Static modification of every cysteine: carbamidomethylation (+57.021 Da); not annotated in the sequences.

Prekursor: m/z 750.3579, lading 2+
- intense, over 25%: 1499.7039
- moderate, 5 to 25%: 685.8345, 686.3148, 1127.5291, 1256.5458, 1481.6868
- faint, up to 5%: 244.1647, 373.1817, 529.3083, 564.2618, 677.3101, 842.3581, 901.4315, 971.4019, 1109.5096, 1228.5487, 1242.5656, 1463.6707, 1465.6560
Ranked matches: {"ESRPENEEERPK": "very high, 99%"}
Modified residues: none
Precursor error: +0.0 ppm
Intensity explained: 74%
Bonds covered: 6 of 11
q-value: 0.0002
Observed mass: 1498.701 Da
Order not fixed by the main ion series: S2-R3, P4-E5, N6-E7, E9-R10, P11-K12
Identified fragments:
- p, 1499.70
- b(10), 1256.55
- y(11)²⁺, 685.83
- y(9), 1127.53
- b(8), 971.40
- b(3), 373.18
- y(4), 529.31
- y(7), 901.43
- a(10), 1228.55
- b(7), 842.36
- y(2), 244.16
- y(9)-H2O, 1109.51

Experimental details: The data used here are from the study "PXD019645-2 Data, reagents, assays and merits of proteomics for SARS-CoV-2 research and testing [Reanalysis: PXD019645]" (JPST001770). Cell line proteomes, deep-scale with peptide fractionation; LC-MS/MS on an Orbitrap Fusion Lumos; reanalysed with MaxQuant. Protease: trypsin. The measurements were made on Orbitrap Fusion Lumos.